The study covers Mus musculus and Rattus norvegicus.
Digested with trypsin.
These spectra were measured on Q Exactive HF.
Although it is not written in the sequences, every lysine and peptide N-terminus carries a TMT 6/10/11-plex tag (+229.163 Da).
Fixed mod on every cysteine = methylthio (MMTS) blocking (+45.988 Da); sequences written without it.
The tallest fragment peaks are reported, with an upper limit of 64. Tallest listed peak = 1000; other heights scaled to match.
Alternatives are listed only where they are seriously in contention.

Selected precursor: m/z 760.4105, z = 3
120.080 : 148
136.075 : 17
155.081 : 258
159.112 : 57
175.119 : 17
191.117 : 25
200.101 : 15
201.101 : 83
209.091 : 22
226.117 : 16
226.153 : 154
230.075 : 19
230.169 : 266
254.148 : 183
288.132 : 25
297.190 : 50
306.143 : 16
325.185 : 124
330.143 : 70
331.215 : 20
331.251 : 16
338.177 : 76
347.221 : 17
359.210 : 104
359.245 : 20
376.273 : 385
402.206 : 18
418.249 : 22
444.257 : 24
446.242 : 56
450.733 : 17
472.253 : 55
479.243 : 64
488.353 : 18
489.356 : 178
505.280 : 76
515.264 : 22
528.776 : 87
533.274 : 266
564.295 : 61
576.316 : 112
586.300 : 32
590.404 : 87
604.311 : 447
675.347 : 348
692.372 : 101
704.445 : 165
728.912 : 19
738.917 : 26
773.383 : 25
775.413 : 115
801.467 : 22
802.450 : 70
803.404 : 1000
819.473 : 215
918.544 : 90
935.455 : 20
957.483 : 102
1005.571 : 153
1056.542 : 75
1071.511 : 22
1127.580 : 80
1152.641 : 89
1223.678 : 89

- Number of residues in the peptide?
  The peptide is 18 residues long.

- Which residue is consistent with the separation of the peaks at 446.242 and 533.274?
  With a residue mass of 87.032, serine (S) matches the gap of 87.032.

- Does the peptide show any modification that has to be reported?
  No, nothing to report.

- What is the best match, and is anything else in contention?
  ESSAAQPGVAFSVDNTIK (0.99)

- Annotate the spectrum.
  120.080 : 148 immonium F
136.075 : 17 unassigned
155.081 : 258 internal-PG
159.112 : 57 unassigned
175.119 : 17 unassigned
191.117 : 25 unassigned
200.101 : 15 internal-AQ
201.101 : 83 unassigned
209.091 : 22 unassigned
226.117 : 16 internal-QP
226.153 : 154 unassigned
230.075 : 19 internal-DN
230.169 : 266 tag ion
254.148 : 183 internal-PGV
288.132 : 25 internal-AFS-18
297.190 : 50 unassigned
306.143 : 16 internal-AFS
325.185 : 124 internal-PGVA
330.143 : 70 unassigned
331.215 : 20 a1
331.251 : 16 unassigned
338.177 : 76 unassigned
347.221 : 17 unassigned
359.210 : 104 b1
359.245 : 20 y1-17
376.273 : 385 y1
402.206 : 18 unassigned
418.249 : 22 a2
444.257 : 24 unassigned
446.242 : 56 b2
450.733 : 17 unassigned
472.253 : 55 internal-PGVAF
479.243 : 64 unassigned
488.353 : 18 unassigned
489.356 : 178 y2
505.280 : 76 a3
515.264 : 22 b3-18
528.776 : 87 unassigned
533.274 : 266 b3
564.295 : 61 unassigned
576.316 : 112 a4
586.300 : 32 b4-18
590.404 : 87 y3
604.311 : 447 b4
675.347 : 348 b5
692.372 : 101 unassigned
704.445 : 165 y4
728.912 : 19 unassigned
738.917 : 26 y12(2+)
773.383 : 25 unassigned
775.413 : 115 a6
801.467 : 22 y5-18
802.450 : 70 y5-17
803.404 : 1000 b6
819.473 : 215 y5
918.544 : 90 y6
935.455 : 20 unassigned
957.483 : 102 b8
1005.571 : 153 y7
1056.542 : 75 b9
1071.511 : 22 unassigned
1127.580 : 80 b10
1152.641 : 89 y8
1223.678 : 89 y9